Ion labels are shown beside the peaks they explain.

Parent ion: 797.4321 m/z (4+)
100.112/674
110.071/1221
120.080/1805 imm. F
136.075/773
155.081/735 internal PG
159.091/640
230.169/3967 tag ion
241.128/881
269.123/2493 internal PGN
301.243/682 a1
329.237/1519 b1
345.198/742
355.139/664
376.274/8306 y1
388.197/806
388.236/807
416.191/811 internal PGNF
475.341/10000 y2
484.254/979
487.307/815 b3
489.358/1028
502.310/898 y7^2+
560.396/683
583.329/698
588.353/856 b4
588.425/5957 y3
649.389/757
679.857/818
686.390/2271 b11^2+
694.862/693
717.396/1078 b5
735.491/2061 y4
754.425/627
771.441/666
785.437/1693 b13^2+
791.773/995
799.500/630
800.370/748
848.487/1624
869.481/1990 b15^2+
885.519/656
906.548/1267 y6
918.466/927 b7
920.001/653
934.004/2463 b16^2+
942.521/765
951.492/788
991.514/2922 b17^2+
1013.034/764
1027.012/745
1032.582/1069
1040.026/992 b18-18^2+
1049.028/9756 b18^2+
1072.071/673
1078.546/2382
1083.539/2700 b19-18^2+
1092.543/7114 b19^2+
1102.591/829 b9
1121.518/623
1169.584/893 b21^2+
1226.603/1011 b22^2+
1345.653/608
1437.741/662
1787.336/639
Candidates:
- [TMT6plex]-VSATENSLAIRPTPAEDDSPGNFLVK[TMT6plex] (0.99)
Monoisotopic mass: 3185.6974 Da | Error: +0.6 ppm | Intensity explained: 73% | Backbone bonds with an ion: 19 of 25 | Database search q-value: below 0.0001 | Protein match: LIM zinc-binding domain-containing protein (LIMA1, A0ABI8AC03) | Position in protein: 325-350 | Neutral mass: 3185.699 Da | Order not shown by the fragments: S2-A3, N6-S7, L8-A9, I10-R11, P12-T13, P14-A15

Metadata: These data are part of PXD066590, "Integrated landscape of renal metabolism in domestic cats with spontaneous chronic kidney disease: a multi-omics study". Sample from Felis catus. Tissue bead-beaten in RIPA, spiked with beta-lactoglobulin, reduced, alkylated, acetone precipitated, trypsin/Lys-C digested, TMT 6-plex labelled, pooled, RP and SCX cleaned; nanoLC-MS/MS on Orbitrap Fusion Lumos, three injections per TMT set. Sample conditions: material: kidney cortex. The sample was digested using trypsin. Which instrument? Orbitrap Fusion Lumos.